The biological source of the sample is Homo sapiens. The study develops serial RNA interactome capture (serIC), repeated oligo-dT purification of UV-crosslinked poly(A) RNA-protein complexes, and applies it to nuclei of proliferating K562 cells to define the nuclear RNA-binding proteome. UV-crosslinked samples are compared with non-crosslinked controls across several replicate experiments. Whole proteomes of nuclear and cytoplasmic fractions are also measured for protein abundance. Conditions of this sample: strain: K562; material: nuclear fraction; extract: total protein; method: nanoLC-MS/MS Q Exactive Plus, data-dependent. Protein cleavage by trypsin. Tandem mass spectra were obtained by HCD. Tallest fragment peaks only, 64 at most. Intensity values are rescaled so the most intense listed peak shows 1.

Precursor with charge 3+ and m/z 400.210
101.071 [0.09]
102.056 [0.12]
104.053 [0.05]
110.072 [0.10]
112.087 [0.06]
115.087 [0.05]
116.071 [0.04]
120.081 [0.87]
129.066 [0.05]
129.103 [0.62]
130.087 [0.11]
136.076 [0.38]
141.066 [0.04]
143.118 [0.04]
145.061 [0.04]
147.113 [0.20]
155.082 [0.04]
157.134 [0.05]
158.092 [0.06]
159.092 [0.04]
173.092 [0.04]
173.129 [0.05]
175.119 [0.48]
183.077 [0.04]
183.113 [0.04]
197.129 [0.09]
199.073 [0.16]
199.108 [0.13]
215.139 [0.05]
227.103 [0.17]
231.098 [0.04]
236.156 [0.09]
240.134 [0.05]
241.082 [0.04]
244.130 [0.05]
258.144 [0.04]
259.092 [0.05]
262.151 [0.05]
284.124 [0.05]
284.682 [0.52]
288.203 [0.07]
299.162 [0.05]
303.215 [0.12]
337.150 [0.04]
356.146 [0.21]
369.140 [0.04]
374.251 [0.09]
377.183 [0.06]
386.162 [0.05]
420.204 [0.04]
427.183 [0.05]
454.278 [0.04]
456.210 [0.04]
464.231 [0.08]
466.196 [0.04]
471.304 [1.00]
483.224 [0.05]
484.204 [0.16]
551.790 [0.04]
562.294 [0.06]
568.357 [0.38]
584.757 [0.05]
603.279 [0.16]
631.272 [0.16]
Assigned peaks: 175.119 y1, 303.215 y2, 374.251 y3, 471.304 y4, 236.156 y4++, 568.357 y5, 284.682 y5++, 227.103 b2, 356.146 b3, 427.183 b4, 484.204 b5, 631.272 b6, 158.092 y1-NH3, 454.278 y4-NH3, 466.196 b5-H2O, 199.108 a2, 456.210 a5, 603.279 a6, 101.071 internal-AG-CO, 129.066 internal-AG, 231.098 internal-EE-CO, 241.082 internal-EE-H2O, 259.092 internal-EE, 102.056 imm. E, 112.087 imm. R-NH3, 120.081 imm. F
Top candidate: PEEAGFPPAKR
Probability: 90%
Mods: none
Bond coverage: 9 of 10
Observed mass: 1197.608 Da